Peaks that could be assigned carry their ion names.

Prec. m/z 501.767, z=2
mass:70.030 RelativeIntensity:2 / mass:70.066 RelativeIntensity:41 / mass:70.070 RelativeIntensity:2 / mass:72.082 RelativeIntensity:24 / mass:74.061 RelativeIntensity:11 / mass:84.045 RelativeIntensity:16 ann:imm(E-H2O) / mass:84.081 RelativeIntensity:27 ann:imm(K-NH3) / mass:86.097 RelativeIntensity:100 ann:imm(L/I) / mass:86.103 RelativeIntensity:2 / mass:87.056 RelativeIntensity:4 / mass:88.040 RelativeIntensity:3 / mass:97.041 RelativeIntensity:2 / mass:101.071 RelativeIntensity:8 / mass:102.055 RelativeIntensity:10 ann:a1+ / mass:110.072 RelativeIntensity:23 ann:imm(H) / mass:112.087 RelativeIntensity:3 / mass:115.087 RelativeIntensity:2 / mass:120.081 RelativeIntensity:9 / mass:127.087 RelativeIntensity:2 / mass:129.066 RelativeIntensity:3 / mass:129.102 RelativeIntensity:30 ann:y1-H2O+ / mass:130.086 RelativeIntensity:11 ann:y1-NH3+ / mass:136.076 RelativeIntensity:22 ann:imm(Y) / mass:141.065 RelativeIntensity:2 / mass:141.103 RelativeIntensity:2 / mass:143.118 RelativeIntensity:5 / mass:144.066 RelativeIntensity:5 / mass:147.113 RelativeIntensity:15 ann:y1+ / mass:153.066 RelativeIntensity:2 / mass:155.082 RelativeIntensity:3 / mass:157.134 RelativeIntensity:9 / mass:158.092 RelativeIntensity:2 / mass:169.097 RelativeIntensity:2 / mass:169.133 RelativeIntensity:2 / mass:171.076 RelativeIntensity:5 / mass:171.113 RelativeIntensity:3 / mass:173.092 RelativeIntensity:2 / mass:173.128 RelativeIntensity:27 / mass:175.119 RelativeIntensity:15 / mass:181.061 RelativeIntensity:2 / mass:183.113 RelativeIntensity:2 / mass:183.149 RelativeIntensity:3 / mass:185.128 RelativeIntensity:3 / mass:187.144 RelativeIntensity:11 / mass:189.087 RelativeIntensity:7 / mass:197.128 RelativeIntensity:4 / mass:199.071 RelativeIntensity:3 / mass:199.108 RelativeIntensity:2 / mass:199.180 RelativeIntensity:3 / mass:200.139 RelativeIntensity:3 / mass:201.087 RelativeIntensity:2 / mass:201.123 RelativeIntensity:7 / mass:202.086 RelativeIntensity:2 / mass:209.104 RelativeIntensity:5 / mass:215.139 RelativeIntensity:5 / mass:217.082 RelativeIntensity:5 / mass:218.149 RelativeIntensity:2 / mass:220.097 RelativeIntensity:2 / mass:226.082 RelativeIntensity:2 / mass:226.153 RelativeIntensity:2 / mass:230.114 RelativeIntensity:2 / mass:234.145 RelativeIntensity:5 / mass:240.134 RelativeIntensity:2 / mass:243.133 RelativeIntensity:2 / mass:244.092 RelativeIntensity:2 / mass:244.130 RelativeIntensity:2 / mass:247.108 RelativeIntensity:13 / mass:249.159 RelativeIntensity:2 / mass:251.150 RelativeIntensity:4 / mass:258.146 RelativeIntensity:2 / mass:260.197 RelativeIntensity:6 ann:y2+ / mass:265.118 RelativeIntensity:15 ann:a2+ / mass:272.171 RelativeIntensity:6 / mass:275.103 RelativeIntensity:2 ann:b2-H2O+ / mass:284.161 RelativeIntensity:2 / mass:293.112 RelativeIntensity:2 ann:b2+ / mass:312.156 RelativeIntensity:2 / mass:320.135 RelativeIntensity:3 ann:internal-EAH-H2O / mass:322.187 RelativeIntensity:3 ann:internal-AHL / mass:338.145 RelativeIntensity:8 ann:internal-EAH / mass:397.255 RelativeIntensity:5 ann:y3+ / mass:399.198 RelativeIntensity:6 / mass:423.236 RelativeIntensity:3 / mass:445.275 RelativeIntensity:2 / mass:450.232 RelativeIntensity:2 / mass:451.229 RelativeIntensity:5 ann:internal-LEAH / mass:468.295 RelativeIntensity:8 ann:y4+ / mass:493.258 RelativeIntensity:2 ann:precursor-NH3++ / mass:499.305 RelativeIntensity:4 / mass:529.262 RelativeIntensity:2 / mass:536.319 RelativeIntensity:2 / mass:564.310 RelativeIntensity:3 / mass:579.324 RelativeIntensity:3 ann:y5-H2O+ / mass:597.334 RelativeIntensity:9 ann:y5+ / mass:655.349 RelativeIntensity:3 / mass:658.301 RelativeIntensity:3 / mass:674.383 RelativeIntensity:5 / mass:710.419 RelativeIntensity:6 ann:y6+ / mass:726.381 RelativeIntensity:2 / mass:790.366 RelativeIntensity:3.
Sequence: EYLEAHLK (confident, 99%)
Modified residues: none
Elemental formula: C46H71N11O14
Monoisotopic mass: 1001.5182 Da
Intensity explained: 47%
Protein match: Ubiquitin carboxyl-terminal hydrolase 24 (USP24, Q9UPU5)
Residues: 706-713
Organism: Homo sapiens

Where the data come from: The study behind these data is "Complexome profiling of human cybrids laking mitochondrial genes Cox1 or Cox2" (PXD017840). Material from Homo sapiens was analysed. Sample details: run type: fraction series; strain: 143B osteosarcoma-derived cybrid; genotype: lacking mitochondrial MT-CO1 (Cox1); extract: blue-native gel slice, in-gel tryptic digest; fraction: 30. Digested with trypsin. Which instrument and fragmentation? Q Exactive and HCD.